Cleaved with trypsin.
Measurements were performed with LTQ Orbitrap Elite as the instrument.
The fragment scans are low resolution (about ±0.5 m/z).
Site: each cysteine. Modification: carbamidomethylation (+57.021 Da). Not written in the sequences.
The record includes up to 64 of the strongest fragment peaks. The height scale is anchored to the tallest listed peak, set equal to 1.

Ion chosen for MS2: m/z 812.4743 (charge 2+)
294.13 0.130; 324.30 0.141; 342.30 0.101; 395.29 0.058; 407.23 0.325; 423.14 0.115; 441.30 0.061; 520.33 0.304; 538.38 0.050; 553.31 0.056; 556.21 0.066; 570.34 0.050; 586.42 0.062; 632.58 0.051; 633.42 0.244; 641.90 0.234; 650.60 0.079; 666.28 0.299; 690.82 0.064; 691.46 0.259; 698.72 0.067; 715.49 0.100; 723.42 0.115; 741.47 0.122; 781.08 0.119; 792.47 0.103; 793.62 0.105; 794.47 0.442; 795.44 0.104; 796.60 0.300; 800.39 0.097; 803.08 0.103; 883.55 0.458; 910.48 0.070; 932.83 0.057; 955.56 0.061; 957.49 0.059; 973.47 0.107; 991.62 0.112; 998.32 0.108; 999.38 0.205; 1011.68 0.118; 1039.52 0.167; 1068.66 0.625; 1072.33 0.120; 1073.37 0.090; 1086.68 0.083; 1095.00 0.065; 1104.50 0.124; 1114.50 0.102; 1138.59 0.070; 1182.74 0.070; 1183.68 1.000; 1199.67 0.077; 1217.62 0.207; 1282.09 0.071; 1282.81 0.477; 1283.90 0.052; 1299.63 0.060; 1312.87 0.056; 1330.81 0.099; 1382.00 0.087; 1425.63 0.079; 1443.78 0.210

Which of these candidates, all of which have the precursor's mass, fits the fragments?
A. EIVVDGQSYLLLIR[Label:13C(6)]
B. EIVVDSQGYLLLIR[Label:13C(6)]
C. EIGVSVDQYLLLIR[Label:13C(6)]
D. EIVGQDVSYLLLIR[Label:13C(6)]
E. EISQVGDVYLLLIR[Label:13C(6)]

Answer: A
For the b and y ions, the match counts are 22 for A, 19 for B, 15 for C, 17 for D and 12 for E.

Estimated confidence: 99%
Matched peaks: y2 = 294.13, b3-18 = 324.30, b3 = 342.30, y3 = 407.23, b4-18 = 423.14, b4 = 441.30, y4 = 520.33, b5-18 = 538.38, b5 = 556.21, y5 = 633.42, y11^2 = 641.90, y12^2 = 691.46, b7-18 = 723.42, b7 = 741.47, y6 = 796.60, a8 = 800.39, y7 = 883.55, b9-18 = 973.47, y8 = 1011.68, y9 = 1068.66, b10 = 1104.50, y10 = 1183.68, b11-18 = 1199.67, b11 = 1217.62, y11 = 1282.81, y11 13C = 1283.90, b12 = 1330.81, b13-18 = 1425.63, b13 = 1443.78